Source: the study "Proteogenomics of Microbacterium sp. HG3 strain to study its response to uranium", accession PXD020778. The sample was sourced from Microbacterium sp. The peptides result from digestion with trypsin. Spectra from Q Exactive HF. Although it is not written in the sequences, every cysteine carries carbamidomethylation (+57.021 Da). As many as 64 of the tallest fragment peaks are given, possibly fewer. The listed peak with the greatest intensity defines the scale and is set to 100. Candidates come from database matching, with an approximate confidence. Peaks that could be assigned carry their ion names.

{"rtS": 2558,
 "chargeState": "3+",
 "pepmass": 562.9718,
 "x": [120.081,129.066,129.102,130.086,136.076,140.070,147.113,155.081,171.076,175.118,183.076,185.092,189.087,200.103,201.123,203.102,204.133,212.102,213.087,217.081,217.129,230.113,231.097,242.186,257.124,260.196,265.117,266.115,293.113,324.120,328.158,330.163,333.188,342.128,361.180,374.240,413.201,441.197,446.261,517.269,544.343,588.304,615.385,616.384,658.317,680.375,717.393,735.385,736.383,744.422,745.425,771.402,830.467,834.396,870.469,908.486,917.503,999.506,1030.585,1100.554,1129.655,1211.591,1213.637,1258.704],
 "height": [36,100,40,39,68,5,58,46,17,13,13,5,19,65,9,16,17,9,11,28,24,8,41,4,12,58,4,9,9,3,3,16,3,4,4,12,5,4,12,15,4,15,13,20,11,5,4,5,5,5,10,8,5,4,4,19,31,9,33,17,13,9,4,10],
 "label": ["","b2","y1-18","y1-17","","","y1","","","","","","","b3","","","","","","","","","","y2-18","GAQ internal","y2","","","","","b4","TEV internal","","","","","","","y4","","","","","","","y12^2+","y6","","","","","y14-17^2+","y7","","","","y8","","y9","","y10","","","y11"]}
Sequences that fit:
1. AGAQTEVLSIRDGEIK (0.99)
Mods: none
Chemical formula: C71H123N21O26
Theoretical neutral mass: 1685.8948 Da
Mass error: -0.7 ppm
Matched intensity: 46%
Bonds covered: 12 of 15
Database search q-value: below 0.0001
Another precursor seems to contribute: TDYEAGIGLGK, 2+, precursor 562.28. Ions: y2 at 204.13, b2 at 217.08, y4 at 374.24, y6 at 544.34, y7 at 615.39, y8 at 744.42